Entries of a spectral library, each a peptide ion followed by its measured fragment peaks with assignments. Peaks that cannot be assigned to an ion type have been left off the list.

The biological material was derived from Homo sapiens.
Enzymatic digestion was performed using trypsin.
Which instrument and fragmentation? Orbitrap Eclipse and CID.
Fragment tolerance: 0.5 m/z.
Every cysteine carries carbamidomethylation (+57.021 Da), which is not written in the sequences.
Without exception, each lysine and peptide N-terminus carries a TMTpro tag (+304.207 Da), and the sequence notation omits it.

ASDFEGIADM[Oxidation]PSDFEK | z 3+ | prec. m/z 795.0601
mz=451.31, abundance=71, ion=y1
mz=456.27, abundance=11, ion=b6 2+ or y5-H2O 2+
mz=512.89, abundance=40, ion=b7 2+
mz=514.00, abundance=100, ion=y6 2+
mz=548.43, abundance=24, ion=b8 2+
mz=580.36, abundance=55, ion=y2
mz=587.41, abundance=19, ion=y7 2+
mz=605.79, abundance=12, ion=b9 2+
mz=644.85, abundance=25, ion=y8 2+
mz=679.45, abundance=57, ion=b10 2+
mz=727.44, abundance=28, ion=y3
mz=762.44, abundance=12, ion=b12-H2O 2+
mz=828.93, abundance=19, ion=b13 2+
mz=842.47, abundance=11, ion=y4
mz=854.41, abundance=15, ion=b5
mz=902.61, abundance=30, ion=b14 2+
mz=911.42, abundance=21, ion=b6
mz=967.13, abundance=21, ion=b15 2+
mz=1024.51, abundance=68, ion=b7
mz=1025.45, abundance=29, ion=b7 isotope
mz=1026.52, abundance=87, ion=y6
mz=1027.56, abundance=33, ion=y6 isotope
mz=1095.53, abundance=23, ion=b8
mz=1096.57, abundance=12, ion=b8 isotope
mz=1210.58, abundance=14, ion=b9
mz=1357.62, abundance=57, ion=b10
mz=1358.60, abundance=36, ion=b10 isotope
Confidence: 0.99

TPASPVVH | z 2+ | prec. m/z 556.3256
mz=237.14, abundance=2, ion=y2-H2O
mz=255.13, abundance=10, ion=y2
mz=406.24, abundance=12, ion=b1
mz=451.22, abundance=14, ion=y4
mz=452.13, abundance=3, ion=y4 isotope
mz=538.23, abundance=4, ion=y5
mz=547.38, abundance=33, ion=precursor-H2O 2+
mz=574.26, abundance=6, ion=b3
mz=643.29, abundance=10, ion=b4-H2O
mz=661.37, abundance=35, ion=b4
mz=662.37, abundance=5, ion=b4 isotope
mz=706.34, abundance=9, ion=y7
mz=707.32, abundance=2, ion=y7 isotope
mz=829.46, abundance=3, ion=a6
mz=857.41, abundance=48, ion=b6
mz=858.42, abundance=9, ion=b6 isotope
mz=928.54, abundance=4, ion=a7
mz=956.47, abundance=100, ion=b7
mz=957.48, abundance=32, ion=b7 isotope
Confidence: 0.99

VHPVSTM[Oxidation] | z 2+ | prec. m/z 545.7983
mz=166.04, abundance=4, ion=y1
mz=267.09, abundance=5, ion=y2
mz=336.09, abundance=10, ion=y3-H2O
mz=354.09, abundance=14, ion=y3
mz=369.27, abundance=29, ion=b4 2+
mz=376.29, abundance=3, ion=a1
mz=404.33, abundance=19, ion=b1
mz=412.68, abundance=13, ion=b5 2+
mz=453.31, abundance=4, ion=y4
mz=463.21, abundance=10, ion=b6 2+
mz=513.60, abundance=100, ion=a2
mz=532.26, abundance=4, ion=y5-H2O
mz=536.83, abundance=36, ion=precursor-H2O 2+
mz=541.29, abundance=4, ion=b2
mz=709.47, abundance=5, ion=a4
mz=737.42, abundance=56, ion=b4
mz=738.45, abundance=11, ion=b4 isotope
mz=824.44, abundance=11, ion=b5
Confidence: 0.99

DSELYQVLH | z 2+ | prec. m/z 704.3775
mz=269.14, abundance=12, ion=y2
mz=420.25, abundance=8, ion=b1
mz=451.28, abundance=5, ion=y7 2+
mz=636.26, abundance=15, ion=b3
mz=695.36, abundance=27, ion=precursor-H2O 2+
mz=749.40, abundance=58, ion=b4
mz=750.40, abundance=9, ion=b4 isotope
mz=912.46, abundance=21, ion=b5
mz=988.56, abundance=9, ion=y8
mz=1040.48, abundance=40, ion=b6
mz=1041.54, abundance=8, ion=b6 isotope
mz=1139.57, abundance=61, ion=b7
mz=1140.64, abundance=26, ion=b7 isotope
mz=1252.63, abundance=100, ion=b8
mz=1253.63, abundance=31, ion=b8 isotope
Confidence: 0.99